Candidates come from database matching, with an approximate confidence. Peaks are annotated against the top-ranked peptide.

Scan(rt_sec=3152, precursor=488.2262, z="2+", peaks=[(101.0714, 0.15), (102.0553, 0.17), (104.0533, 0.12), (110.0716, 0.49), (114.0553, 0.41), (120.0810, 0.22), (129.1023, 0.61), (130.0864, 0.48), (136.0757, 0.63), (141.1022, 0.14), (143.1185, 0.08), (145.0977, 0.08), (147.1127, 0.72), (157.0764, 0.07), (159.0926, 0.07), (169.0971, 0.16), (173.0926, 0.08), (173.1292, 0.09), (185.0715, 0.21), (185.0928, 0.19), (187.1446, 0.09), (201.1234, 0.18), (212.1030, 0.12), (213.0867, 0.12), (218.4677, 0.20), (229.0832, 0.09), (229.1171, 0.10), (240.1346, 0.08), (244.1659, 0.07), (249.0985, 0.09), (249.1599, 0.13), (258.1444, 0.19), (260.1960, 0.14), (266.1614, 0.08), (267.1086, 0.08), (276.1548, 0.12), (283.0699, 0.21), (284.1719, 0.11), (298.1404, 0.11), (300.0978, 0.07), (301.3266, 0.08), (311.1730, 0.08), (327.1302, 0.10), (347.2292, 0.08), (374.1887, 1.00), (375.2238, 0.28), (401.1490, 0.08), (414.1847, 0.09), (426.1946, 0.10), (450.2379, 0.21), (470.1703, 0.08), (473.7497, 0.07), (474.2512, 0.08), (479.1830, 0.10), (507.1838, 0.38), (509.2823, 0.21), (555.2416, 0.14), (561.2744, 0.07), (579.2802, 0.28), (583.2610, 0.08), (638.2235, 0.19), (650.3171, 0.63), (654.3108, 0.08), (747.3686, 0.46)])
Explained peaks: y1 +K at 147.1127; y2 +I at 260.1960; y3 +S at 347.2292; y4 +C at 450.2379; y5 +E at 579.2802; y6 +A at 650.3171; y7 +P at 747.3686; y7^2 at 374.1887; b1 +(+42.01)-A at 114.0553; b2 +D at 229.0832; y1-18 at 129.1023; y1-17 at 130.0864; y5-18 at 561.2744; a3 at 298.1404; internal-PAEC at 401.1490; immonium E at 102.0553
Candidate: (+42.01)-ADPAECSIK
Chance of being right: 0.99
Modified residues: acetylation on the N-terminus | Chemical formula: C40H66N10O16S | Monoisotopic mass: 974.4379 Da | Precursor error: -0.1 ppm | Matched intensity: 44% | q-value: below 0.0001 | Order not shown by the fragments: none

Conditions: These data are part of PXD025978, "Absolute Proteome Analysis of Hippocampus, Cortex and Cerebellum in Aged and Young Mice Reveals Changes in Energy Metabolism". Species of origin: Mus musculus. Experimental condition: strain: C57BL/10J; extract: SDS lysate, MED FASP LysC and trypsin digest. enzyme=trypsin. MS instrument: Q Exactive HF | fragmentation: HCD.